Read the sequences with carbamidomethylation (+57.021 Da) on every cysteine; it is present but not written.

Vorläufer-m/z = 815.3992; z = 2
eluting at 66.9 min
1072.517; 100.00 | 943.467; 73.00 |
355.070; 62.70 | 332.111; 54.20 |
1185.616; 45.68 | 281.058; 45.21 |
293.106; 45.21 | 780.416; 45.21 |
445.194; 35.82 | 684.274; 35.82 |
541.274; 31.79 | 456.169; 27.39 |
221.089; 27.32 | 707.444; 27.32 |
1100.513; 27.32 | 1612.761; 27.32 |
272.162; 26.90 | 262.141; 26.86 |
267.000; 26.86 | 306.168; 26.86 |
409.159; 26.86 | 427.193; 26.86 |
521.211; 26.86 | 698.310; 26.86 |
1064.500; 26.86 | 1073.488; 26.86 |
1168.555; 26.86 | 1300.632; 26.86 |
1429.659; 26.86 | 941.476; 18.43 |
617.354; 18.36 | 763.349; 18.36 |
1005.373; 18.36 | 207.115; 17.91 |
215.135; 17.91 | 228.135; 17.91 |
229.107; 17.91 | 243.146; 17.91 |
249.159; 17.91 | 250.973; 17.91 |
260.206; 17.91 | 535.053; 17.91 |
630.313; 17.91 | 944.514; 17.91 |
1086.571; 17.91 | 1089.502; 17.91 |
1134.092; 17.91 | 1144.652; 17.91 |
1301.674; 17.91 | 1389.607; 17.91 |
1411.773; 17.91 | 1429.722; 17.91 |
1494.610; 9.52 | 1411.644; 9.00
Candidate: LSEDLEYYELLDK, probability 99%
Mods: none
Chemical formula: C74H112N14O27
Error: +1.1 ppm
Intensity explained: 33%
Bonds covered: 8 of 12
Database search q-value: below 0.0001
Neutral mass: 1628.784 Da
Residues whose order the peaks leave open: L1-S2, E9-L11, D12-K13
Fragment annotation: y2 (262.141), int SED (332.111), b4 (445.194), y5 (617.354), y6 (780.416), y7 (943.467), y8 (1072.517), y9-NH3 (1168.555), y9 (1185.616), y10 (1300.632), y11-H2O (1411.644), y11 (1429.659)

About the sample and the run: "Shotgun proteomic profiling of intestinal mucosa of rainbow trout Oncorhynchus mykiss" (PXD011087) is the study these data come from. Derived from Oncorhynchus mykiss. Sample details: material: posterior intestinal mucosa; treatment: Yersinia ruckeri biotype 1 (CSF007-82) bath exposure; time: 3 days post exposure; extract: FASP tryptic digest. Digestion of the proteins employed trypsin. MS used: TripleTOF 5600.